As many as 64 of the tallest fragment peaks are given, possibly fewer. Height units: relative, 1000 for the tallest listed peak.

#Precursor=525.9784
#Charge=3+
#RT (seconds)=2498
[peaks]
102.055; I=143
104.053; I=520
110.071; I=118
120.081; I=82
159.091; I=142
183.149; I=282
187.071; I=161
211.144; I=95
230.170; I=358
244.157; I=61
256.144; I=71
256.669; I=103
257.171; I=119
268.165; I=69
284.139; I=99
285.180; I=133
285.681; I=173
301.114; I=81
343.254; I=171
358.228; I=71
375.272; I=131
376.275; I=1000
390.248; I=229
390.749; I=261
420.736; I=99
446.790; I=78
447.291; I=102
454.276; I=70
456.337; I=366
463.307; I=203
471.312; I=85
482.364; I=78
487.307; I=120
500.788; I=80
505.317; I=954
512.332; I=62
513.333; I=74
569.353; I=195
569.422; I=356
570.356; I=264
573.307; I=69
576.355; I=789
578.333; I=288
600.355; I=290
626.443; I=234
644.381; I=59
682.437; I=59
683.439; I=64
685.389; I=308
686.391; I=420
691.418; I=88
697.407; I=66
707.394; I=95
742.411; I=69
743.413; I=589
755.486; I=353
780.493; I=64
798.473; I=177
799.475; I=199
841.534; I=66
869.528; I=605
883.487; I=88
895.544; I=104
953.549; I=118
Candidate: [TMT6plex]-LIIGENMAEK[TMT6plex]
P(correct): 99%
Mods: a TMT 6/10/11-plex tag on the N-terminus and a TMT 6/10/11-plex tag on K10 | Molecular formula: C64[13C]8H124N14[15N]2O20S | Theoretical neutral mass: 1574.9108 Da | Explained intensity: 49% | Backbone bonds with an ion: 9 of 9 | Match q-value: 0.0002 | Protein match: Cell shape-determining protein MreB (mreB, A0A6P1ZIH9) | Protein positions: 204-213
Fragment matches: 376.275 [y1 +K[TMT6plex]], 505.317 [y2 +E], 576.355 [y3 +A], 707.394 [y4 +M], 343.254 [b1 +[TMT6plex]-L], 456.337 [b2 +I], 569.422 [b3 +I], 626.443 [b4 +G], 755.486 [b5 +E], 869.528 [b6 +N], 487.307 [y2-H2O], 244.157 [y2-H2O^2+], 841.534 [a6], 187.071 [GE internal], 301.114 [GEN internal], 102.055 [imm E], 104.053 [imm M], 230.170 [cleaved tag]

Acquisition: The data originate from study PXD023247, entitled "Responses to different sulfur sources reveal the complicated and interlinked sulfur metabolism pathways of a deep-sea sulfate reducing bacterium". Organism of origin: Oceanidesulfovibrio marinus. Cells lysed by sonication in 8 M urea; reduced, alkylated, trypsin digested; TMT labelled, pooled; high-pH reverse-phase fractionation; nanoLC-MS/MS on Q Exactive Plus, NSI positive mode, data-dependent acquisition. Experimental condition: run type: fraction series; strain: CS1; material: cells. The digestion used trypsin. Mass spectrometer: Q Exactive Plus. Fragmentation method: HCD.